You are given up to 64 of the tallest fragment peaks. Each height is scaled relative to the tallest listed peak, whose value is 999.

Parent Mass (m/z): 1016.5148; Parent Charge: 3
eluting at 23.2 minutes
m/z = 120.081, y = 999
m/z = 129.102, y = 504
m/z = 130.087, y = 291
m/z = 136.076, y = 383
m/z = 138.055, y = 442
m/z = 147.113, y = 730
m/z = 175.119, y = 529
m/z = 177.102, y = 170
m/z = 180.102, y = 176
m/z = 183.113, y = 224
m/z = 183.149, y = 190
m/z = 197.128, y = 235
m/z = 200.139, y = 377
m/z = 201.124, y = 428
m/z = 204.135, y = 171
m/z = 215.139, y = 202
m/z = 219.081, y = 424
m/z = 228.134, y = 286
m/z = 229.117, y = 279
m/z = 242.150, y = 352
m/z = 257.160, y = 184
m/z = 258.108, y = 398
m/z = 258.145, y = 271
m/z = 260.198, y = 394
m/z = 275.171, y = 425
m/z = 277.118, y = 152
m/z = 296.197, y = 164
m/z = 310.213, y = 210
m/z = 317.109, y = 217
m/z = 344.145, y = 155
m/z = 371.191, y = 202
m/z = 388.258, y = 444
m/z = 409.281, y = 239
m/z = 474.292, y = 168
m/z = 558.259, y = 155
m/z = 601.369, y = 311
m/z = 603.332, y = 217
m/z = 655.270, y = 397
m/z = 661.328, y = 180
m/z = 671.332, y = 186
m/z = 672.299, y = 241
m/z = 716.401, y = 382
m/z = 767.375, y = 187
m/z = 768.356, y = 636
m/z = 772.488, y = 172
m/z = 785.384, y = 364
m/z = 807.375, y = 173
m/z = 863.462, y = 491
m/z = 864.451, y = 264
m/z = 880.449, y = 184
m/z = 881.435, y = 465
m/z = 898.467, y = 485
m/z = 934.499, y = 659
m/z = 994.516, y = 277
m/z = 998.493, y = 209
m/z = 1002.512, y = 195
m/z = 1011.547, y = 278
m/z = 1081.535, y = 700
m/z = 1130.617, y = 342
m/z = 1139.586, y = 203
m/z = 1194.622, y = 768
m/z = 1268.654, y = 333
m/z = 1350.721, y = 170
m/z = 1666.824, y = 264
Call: QVSDNQLLLQELGSGDGVIM[Oxidation]AFDNVLQK (confidence 0.99)
PTMs: oxidation on M20
Formula: C131H215N35O46S
Intensity explained: 68%
Cleavages seen: 18 of 27
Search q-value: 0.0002
Explained peaks: 120.08 -> Imm-F, 129.10 -> y1-H2O, 130.09 -> y1-NH3, 147.11 -> y1, 200.14 -> a2, 219.08 -> internal M[Oxidation]A, 228.13 -> b2, 242.15 -> internal QL, 257.16 -> y2-H2O, 258.11 -> internal QE, 258.15 -> y2-NH3, 275.17 -> y2, 317.11 -> internal SDN, 371.19 -> internal LQE, 388.26 -> y3, 601.37 -> y5, 655.27 -> b6-NH3, 672.30 -> b6, 716.40 -> y6, 767.38 -> b7-H2O, 768.36 -> b7-NH3, 785.38 -> b7, 863.46 -> y7, 880.45 -> b8-H2O, 881.44 -> b8-NH3, 898.47 -> b8, 934.50 -> y8, 994.52 -> b9-NH3, 1011.55 -> b9, 1081.54 -> y9, 1130.62 -> y10-CH4SO, 1139.59 -> b10, 1194.62 -> y10, 1268.65 -> b11, 1350.72 -> y12, 1666.82 -> y16

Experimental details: Single run from the rat cardiomyoblast cell line H9c2, labelled GA. The sample: strain: H9c2. Proteins were subjected to digestion with trypsin. Fragmentation was carried out by HCD.